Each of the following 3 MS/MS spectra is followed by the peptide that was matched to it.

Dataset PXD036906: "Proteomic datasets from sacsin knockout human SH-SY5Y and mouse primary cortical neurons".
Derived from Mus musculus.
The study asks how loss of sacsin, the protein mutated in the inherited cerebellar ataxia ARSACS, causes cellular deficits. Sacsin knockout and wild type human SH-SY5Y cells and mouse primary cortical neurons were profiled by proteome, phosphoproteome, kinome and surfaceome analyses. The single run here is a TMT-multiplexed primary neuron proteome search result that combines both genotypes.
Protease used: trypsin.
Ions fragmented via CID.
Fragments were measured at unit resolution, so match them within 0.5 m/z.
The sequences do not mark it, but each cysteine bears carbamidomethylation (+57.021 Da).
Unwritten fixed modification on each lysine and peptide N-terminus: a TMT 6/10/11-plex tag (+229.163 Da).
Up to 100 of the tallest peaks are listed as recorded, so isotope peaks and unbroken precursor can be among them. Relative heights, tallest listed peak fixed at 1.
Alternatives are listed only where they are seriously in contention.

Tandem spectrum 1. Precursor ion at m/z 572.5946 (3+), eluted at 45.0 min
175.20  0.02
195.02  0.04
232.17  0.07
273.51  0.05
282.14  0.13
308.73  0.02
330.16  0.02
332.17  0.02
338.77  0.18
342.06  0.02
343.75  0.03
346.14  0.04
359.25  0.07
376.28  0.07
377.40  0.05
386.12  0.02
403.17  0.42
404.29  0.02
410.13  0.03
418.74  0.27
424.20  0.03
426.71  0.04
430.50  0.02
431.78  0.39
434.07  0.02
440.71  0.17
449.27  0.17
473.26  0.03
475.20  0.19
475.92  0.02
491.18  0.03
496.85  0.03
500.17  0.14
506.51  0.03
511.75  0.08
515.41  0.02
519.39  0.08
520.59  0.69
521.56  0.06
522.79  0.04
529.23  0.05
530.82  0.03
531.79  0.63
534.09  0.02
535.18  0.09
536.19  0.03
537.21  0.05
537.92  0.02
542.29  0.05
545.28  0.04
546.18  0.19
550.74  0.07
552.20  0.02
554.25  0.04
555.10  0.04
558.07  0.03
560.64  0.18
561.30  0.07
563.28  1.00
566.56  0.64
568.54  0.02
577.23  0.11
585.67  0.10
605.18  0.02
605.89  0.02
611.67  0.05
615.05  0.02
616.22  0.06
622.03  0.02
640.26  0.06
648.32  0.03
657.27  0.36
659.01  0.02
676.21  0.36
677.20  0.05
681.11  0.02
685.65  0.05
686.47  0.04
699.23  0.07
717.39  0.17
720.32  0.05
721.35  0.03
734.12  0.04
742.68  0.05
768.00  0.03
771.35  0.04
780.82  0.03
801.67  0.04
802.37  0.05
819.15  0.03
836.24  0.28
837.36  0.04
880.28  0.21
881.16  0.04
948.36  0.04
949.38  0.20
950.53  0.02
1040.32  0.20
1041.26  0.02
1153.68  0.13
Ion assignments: 175.20: y1, 232.17: y2, 346.14: y3, 403.17: y4, 563.28: y5, 282.14: y5²⁺, 676.21: y6, 338.77: y6²⁺, 836.24: y7, 418.74: y7²⁺, 500.17: y8²⁺, 550.74: y9²⁺, 359.25: b1, 616.22: b3, 717.39: b4, 880.28: b5, 440.71: b5²⁺, 1040.32: b6, 520.59: b6²⁺, 1153.68: b7, 577.23: b7²⁺, 657.27: b8²⁺, 546.18: y5-NH3, 566.56: p-H2O³⁺, 404.29: y4 iso1, 677.20: y6 iso1, 837.36: y7 iso1, 881.16: b5 iso1, 1041.26: b6 iso1
Suggested sequence: EQETYCICGNGR
Probability correct: 99%

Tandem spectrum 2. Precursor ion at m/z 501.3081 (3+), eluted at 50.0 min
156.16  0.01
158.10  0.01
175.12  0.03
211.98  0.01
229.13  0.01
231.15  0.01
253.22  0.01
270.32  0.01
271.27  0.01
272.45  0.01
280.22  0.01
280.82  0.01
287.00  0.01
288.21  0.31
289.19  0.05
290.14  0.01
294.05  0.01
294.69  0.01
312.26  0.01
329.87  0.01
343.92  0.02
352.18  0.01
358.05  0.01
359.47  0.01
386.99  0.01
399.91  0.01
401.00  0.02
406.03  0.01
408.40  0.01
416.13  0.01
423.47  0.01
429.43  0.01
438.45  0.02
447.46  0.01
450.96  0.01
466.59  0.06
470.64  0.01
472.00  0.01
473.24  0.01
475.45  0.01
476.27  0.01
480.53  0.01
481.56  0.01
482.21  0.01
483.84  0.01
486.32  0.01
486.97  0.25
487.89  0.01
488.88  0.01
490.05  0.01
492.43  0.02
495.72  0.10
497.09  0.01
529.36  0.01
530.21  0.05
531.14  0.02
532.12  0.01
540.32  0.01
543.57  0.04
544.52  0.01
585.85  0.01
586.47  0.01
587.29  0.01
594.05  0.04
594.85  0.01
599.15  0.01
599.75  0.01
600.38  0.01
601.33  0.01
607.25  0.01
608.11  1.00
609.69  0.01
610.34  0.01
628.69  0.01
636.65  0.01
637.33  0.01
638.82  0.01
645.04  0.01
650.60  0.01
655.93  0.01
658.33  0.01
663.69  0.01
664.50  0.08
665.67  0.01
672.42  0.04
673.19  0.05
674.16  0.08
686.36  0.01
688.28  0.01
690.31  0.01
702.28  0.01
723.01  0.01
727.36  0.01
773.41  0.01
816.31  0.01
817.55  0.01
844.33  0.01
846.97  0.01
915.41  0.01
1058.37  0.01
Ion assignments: 175.12: y1, 288.21: y2, 530.21: y4, 486.97: b5²⁺, 543.57: b6²⁺, 608.11: b7²⁺, 664.50: b8²⁺, 495.72: p-H2O³⁺
Suggested sequence: KVNGDIEIR
Probability correct: 99%

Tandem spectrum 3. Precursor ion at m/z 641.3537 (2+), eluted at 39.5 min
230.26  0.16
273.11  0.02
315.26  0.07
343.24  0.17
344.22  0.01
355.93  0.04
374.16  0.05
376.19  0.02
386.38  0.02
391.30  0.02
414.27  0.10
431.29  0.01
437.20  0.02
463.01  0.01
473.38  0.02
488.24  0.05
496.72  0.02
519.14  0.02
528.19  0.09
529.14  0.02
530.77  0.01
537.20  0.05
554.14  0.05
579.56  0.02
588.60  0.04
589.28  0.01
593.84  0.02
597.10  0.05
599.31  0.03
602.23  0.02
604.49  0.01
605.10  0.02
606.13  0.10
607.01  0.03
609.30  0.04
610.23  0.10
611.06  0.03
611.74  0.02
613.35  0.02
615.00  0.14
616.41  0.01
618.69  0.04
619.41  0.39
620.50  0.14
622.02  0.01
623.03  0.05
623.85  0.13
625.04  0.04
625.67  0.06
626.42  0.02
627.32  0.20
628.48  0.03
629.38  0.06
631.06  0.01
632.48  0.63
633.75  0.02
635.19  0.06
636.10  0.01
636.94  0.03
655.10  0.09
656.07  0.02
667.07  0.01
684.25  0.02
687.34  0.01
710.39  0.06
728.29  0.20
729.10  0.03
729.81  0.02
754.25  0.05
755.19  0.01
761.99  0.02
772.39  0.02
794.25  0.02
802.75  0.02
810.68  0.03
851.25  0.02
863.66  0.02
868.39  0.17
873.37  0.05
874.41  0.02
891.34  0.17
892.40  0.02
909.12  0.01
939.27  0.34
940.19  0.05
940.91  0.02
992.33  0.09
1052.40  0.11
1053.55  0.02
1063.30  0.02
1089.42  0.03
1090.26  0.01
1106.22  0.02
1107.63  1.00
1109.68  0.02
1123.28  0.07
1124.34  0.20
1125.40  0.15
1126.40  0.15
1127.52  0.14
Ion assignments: 554.14: y4, 655.10: y5, 754.25: y6, 868.39: y7, 939.27: y8, 343.24: b1, 414.27: b2, 528.19: b3, 627.32: b4, 728.29: b5, 891.34: b6, 992.33: b7, 1107.63: b8, 851.25: y7-NH3, 609.30: b4-H2O, 610.23: b4-NH3, 710.39: b5-H2O, 873.37: b6-H2O, 1089.42: b8-H2O, 315.26: a1, 599.31: a4, 632.48: p-H2O²⁺, 529.14: b3 iso1, 611.06: b4-NH3 iso1, 628.48: b4 iso1, 656.07: y5 iso1, 729.10: b5 iso1, 755.19: y6 iso1, 892.40: b6 iso1, 940.19: y8 iso1, 1090.26: b8-H2O iso1
Suggested sequence: LANVTYTDR
Probability correct: 99%